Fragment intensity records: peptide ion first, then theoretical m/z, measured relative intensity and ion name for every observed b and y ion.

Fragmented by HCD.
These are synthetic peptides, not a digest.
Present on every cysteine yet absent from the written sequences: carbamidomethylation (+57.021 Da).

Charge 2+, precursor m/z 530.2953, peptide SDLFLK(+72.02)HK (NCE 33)
147.113[32] y1
203.066[38] b2
284.172[55] y2
316.150[43] b3
372.724[16] y5²⁺
429.266[29] y6²⁺
457.243[3] b7²⁺
463.219[7] b4
484.288[50] y3
486.779[7] y7²⁺
597.372[71] y4
744.440[100] y5
857.524[29] y6
972.551[5] y7

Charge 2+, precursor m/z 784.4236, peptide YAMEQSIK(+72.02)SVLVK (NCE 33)
147.113[51] y1
235.108[100] b2
246.181[32] y2
359.265[32] y3
366.148[14] b3
458.334[13] y4
495.191[9] b4
545.366[32] y5
745.482[36] y6
823.365[5] b7
858.566[14] y7
945.598[42] y8
1073.656[19] y9
1202.699[13] y10

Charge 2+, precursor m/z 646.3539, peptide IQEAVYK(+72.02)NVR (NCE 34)
175.119[12] y1
242.150[29] b2
274.187[2] y2
371.193[11] b3
376.208[2] y5²⁺
388.230[7] y3
425.743[1] y6²⁺
442.230[5] b4
541.298[1] b5
588.346[13] y4
751.410[49] y5
850.478[29] y6
904.477[1] b7
921.515[45] y7
1050.558[100] y8
1178.616[7] y9

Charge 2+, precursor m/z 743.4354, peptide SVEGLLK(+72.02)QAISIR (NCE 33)
175.119[26] y1
187.108[42] b2
288.203[8] y2
316.150[8] b3
373.172[20] b4
375.235[57] y3
444.269[4] y7²⁺
486.256[8] b5
488.319[23] y4
500.811[3] y8²⁺
557.353[2] y9²⁺
559.356[38] y5
599.340[2] b6
687.415[76] y6
799.456[3] b7
887.531[100] y7
927.515[2] b8
998.552[2] b9
1000.615[90] y8
1113.699[12] y9
1170.720[51] y10
1299.763[39] y11

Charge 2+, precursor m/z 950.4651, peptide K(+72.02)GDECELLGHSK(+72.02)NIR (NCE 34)
175.119[29] y1
258.145[9] b2
288.203[6] y2
373.172[24] b3
402.246[8] y3
442.241[2] y7²⁺
498.783[2] y8²⁺
502.214[12] b4
602.362[12] y4
689.394[32] y5
826.453[32] y6
883.474[100] y7
996.559[55] y8
1074.477[2] b9
1109.643[28] y9
1238.685[19] y10
1699.807[3] y14

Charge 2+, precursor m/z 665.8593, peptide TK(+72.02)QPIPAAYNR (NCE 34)
175.119[5] y1
289.162[1] y2
302.171[36] b2
346.180[8] y6²⁺
430.230[18] b3
452.225[3] y3
523.262[3] y4
527.282[1] b4
594.299[3] y5
640.366[1] b5
691.352[41] y6
804.436[6] y7
901.489[100] y8
1029.548[24] y9

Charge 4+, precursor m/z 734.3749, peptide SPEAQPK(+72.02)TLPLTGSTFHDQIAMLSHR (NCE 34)
175.119[16] y1
185.092[8] b2
312.178[4] y2
314.135[9] b3
385.172[11] b4
399.210[12] y3
403.205[1] y10³⁺
405.703[5] b7²⁺
456.227[11] b8²⁺
512.294[14] y4
513.230[54] b5
561.295[2] b10²⁺
604.304[16] y10²⁺
605.305[3] y16³⁺
610.283[3] b6
637.656[6] y17³⁺
643.334[15] y5
677.838[4] y11²⁺
703.348[1] b19³⁺
714.372[33] y6
728.362[5] y12²⁺
771.878[8] y13²⁺
800.388[28] y14²⁺
808.090[3] y21³⁺
810.399[8] b7
827.456[13] y7
850.912[69] y15²⁺
907.454[24] y16²⁺
911.447[22] b8
955.514[20] y8
955.981[100] y17²⁺
1012.523[5] y18²⁺
1024.531[18] b9
1054.518[2] b19²⁺
1063.047[3] y19²⁺
1070.541[32] y9
1207.600[24] y10
1268.641[2] b23²⁺
1354.668[9] y11
1455.716[6] y12
1542.748[1] y13
1599.770[4] y14
1700.817[2] y15

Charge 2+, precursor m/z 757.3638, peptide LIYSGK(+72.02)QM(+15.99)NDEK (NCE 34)
147.113[14] y1
227.175[100] b2
276.155[23] y2
390.239[9] b3
390.663[1] y6²⁺
391.182[10] y3
477.271[3] b4
490.721[5] y7²⁺
505.225[24] y4
519.232[8] y8²⁺
562.748[9] y9²⁺
644.280[9] y10²⁺
652.261[36] y5
780.319[39] y6
980.435[19] y7
1037.457[60] y8
1124.489[91] y9
1287.552[80] y10
1400.636[2] y11